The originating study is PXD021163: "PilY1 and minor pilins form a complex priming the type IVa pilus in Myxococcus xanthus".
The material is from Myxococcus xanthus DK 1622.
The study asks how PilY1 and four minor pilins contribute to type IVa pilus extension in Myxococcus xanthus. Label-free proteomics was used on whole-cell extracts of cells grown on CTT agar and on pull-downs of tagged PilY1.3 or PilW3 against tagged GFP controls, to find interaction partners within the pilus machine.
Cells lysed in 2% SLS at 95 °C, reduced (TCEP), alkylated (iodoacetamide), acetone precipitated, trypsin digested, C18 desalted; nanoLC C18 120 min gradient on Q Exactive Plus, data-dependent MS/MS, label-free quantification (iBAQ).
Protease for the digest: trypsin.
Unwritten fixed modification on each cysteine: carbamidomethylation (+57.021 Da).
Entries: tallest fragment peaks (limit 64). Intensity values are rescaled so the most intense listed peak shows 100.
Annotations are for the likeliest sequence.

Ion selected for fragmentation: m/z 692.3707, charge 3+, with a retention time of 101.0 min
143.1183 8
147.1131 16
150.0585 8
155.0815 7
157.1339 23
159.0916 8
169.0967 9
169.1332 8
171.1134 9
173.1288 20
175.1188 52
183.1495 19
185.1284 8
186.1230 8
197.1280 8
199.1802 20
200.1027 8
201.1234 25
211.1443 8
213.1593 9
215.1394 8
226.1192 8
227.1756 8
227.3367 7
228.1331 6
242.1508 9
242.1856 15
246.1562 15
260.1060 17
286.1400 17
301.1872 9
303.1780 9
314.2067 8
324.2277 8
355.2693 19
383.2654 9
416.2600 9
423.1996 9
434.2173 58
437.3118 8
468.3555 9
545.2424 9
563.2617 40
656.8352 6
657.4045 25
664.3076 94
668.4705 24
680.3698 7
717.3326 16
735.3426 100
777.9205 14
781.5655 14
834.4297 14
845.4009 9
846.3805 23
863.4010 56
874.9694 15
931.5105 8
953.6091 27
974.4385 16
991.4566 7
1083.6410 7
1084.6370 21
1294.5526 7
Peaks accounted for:
- y1, 175.1188
- y2, 246.1562
- y4, 434.2173
- y5, 563.2617
- y6, 664.3076
- y7, 735.3426
- y8, 863.4010
- y9, 991.4566
- y12, 1294.5526
- b2, 242.1856
- b3, 355.2693
- b4, 468.3555
- b6, 668.4705
- b7, 781.5655
- b9, 953.6091
- b10, 1084.6370
- y5-H2O, 545.2424
- y7-H2O, 717.3326
- y8-H2O, 845.4009
- y8-NH3, 846.3805
- y8-H2O²⁺, 423.1996
- y9-NH3, 974.4385
- b3-H2O²⁺, 169.1332
- int(IG-CO), 143.1183
- int(IG), 171.1134
- int(LS-CO), 173.1288
- int(LL-CO), 199.1802
- int(QA), 200.1027
- int(LS), 201.1234
- int(LL), 227.1756
- int(MQ), 260.1060
- int(IGD), 286.1400
- int(LLS), 314.2067
Top candidate: LKLLSLIGDMQQATEGMAR
ID confidence: 0.99
Theoretical neutral mass: 2074.0915 Da
Error: -0.6 ppm
Cleavages seen: 14 of 18
From protein: Enoyl-CoA hydratase/isomerase family protein (MXAN_5841, Q1D045)
Protein positions: 91-109
Protein's organism: Myxococcus xanthus
Precursor neutral mass: 2074.090 Da
Residues the ladder does not order: L1-K2, S5-L6, G8-D9, G16-M17